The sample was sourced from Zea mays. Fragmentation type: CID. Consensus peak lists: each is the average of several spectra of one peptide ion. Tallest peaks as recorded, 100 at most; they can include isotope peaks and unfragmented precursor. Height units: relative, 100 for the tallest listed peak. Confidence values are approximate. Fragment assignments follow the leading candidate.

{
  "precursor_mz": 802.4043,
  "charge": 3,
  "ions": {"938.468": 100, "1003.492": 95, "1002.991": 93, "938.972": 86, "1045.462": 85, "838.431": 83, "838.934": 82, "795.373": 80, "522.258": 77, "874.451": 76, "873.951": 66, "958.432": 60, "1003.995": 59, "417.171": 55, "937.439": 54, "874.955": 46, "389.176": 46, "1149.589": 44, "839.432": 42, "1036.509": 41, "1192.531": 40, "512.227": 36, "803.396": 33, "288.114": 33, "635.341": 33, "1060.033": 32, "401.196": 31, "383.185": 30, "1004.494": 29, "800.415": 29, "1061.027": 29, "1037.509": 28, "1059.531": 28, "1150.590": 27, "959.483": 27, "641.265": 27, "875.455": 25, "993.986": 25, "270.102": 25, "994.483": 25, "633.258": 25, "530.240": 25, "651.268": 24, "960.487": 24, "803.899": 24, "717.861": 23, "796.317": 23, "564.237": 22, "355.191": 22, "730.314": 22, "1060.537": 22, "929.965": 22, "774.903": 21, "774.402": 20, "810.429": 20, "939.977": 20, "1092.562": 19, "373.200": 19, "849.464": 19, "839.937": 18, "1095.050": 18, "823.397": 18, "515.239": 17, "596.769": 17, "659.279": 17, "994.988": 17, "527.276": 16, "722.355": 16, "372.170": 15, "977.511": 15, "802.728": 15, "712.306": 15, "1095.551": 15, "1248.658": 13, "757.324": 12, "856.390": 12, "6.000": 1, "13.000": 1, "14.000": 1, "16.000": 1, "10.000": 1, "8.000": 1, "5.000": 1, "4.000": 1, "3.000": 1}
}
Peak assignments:
270.102: b(3)-H2O
288.114: b(3)
372.170: LEE internal
373.200: a(4)
383.185: b(4)-H2O
401.196: b(4)
512.227: b(5)-H2O
530.240: b(5)
641.265: b(6)-H2O
659.279: b(6)
712.306: b(7)-H2O
717.861: y(12)++
722.355: y(5)
730.314: b(7)
774.402: y(13)++
774.903: y(13)++ iso1
823.397: y(6)
838.431: y(15)++
838.934: y(15)++ iso1
839.432: y(15)++ iso2
839.937: y(15)++ iso3
873.951: y(16)++
874.451: y(16)++ iso1
874.955: y(16)++ iso2
875.455: y(16)++ iso3
929.965: y(17)-NH3++
937.439: y(7)
938.468: y(17)++
938.972: y(17)++ iso1
993.986: y(18)-H2O++
994.483: y(18)-H2O++ iso1
994.988: y(18)-H2O++ iso2
1002.991: y(18)++
1003.492: y(18)++ iso1
1003.995: y(18)++ iso2
1004.494: y(18)++ iso3
1036.509: y(8)
1037.509: y(8) iso1
1059.531: y(19)++
1060.033: y(19)++ iso1
1060.537: y(19)++ iso2
1061.027: y(19)++ iso3
1095.050: y(20)++
1095.551: y(20)++ iso1
1149.589: y(9)
1150.590: y(9) iso1
1248.658: y(10)
Interpretation: ESALEEAGAIDAVLVNTHQFYK [99%]
Matched intensity: 65%
Residues whose order the peaks leave open: E1-S2, G8-A9, D11-A12, H18-K22